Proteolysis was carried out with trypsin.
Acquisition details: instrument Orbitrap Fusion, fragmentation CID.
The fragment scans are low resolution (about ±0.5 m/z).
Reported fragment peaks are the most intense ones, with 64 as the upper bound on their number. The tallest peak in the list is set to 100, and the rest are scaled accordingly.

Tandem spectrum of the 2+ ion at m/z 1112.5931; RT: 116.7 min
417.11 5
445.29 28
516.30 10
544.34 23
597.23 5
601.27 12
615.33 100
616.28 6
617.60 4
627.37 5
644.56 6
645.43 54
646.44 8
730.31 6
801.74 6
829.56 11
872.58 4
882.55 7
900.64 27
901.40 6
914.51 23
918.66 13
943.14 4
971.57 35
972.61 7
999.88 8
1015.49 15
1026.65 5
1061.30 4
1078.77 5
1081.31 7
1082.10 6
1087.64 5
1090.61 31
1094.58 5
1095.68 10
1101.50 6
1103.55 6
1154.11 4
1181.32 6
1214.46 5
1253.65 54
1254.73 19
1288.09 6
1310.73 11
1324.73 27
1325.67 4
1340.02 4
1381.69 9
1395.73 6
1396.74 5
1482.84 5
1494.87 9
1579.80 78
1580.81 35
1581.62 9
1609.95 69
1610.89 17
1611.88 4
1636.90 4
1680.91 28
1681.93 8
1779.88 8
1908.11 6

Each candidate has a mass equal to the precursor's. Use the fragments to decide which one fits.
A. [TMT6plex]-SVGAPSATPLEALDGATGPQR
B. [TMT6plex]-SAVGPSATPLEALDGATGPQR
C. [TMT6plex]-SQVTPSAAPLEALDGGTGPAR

C - [TMT6plex]-SQVTPSAAPLEALDGGTGPAR. Matched b and y ions by option: 8 for A, 9 for B and 23 for C.

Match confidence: very high, 99%
Assignments: b2 445.29, a3 516.30, b3 544.34, y7 615.33, y7 iso1 616.28, b4 645.43, b4 iso1 646.44, y8 730.31, b6 829.56, a7 872.58, b7-H2O 882.55, b7 900.64, y10 914.51, b8 971.57, b8 iso1 972.61, y11-NH3 1026.65, precursor-H2O(2+) 1103.55, y13 1253.65, y13 iso1 1254.73, b11 1310.73, y14 1324.73, y14 iso1 1325.67, b12 1381.69, y15 1395.73, y15 iso1 1396.74, y16 1482.84, b13 1494.87, y17 1579.80, y17 iso1 1580.81, b14 1609.95, b14 iso1 1610.89, y18 1680.91, y18 iso1 1681.93, y19 1779.88, y20 1908.11